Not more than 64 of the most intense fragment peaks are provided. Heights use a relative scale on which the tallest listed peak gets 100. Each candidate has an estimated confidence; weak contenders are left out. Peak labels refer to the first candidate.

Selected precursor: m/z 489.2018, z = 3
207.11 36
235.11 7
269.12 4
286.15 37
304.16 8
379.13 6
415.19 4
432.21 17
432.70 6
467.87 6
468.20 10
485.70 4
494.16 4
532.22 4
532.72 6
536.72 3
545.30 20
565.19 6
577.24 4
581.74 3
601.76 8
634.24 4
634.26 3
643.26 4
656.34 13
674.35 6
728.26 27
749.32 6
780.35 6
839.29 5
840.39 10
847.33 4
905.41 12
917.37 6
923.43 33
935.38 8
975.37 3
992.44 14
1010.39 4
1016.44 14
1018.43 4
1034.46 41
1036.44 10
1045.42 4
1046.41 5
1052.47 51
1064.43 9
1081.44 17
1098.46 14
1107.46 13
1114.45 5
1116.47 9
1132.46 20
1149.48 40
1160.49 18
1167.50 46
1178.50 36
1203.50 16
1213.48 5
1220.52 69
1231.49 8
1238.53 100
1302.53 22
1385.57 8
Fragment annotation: 304.16 is y2 +ER, 545.30 is y4 +IQ, 674.35 is y5 +E, 1116.47 is y8 +E[Cation:Ca]M[Oxidation]K, 1231.49 is y9 +D, 1302.53 is y10 +A, 235.11 is b2 +YA, 286.15 is y2-H2O, 415.19 is y3-NH3, 656.34 is y5-H2O, 1052.47 is y8-CH4SO, 1098.46 is y8-H2O, 1167.50 is y9-CH4SO, 1213.48 is y9-H2O, 1238.53 is y10-CH4SO, 643.26 is y10-NH3²⁺, 728.26 is b6-CH4SO, 207.11 is a2, 467.87 is p-CH4SO³⁺, 468.20 is p-CH4SO³⁺ M+1
Plausible peptides:
#1 YADEM[Oxidation]KEIQER + a calcium ion in place of two protons (+37.947 Da) (site open) | probable, 90%
From protein: Transcriptional regulator protein Pur-beta (PURB, Q96QR8); Taxon: Homo sapiens; Observed mass: 1464.584 Da

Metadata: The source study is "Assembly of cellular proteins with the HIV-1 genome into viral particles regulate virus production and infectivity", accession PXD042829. Sample: Homo sapiens. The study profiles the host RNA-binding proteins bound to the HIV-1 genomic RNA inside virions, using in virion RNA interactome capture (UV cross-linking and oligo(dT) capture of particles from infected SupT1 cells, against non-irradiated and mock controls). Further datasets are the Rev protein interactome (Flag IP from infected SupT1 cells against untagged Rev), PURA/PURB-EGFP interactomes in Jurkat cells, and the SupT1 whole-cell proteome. Experimental condition: strain: Jurkat Flp-In T-REx; material: GFP-trap immunoprecipitate from cell lysate. The proteins had been digested by trypsin. Acquired on Q Exactive. Peaks come from MaxQuant's processed lists, in which most multiply charged fragments are given as 1+.